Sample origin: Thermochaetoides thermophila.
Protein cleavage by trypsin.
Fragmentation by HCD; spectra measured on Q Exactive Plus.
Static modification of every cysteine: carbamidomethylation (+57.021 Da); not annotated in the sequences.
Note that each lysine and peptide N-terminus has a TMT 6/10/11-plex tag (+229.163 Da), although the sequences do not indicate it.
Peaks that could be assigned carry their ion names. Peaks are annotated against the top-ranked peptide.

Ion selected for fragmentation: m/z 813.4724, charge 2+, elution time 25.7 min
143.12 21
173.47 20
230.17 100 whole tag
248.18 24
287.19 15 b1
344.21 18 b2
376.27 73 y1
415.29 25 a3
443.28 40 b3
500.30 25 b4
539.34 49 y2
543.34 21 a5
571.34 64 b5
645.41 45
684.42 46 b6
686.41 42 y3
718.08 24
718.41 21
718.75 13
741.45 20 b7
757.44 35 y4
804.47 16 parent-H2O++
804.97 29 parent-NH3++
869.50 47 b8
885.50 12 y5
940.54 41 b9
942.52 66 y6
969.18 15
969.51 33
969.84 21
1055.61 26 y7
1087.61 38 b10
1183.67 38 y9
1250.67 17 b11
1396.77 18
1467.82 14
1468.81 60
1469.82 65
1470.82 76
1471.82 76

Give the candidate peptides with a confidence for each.
GGVGALGQAFYK 99%

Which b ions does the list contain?
b1, b2, b3, b4, b5, b6, b7, b8, b9, b10 and b11.

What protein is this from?
Mitochondrial import inner membrane translocase subunit TIM14 (CTHT_0025290, G0S5X7, Chaetomium thermophilum), residues 30 to 41.

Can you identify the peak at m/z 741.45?
The peak at m/z 741.45 comes from b7, that is, the first 7 residues (GGVGALG), charge 1+.

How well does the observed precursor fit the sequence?
m/z calculated: 813.4744. Resulting error: -2.5 ppm.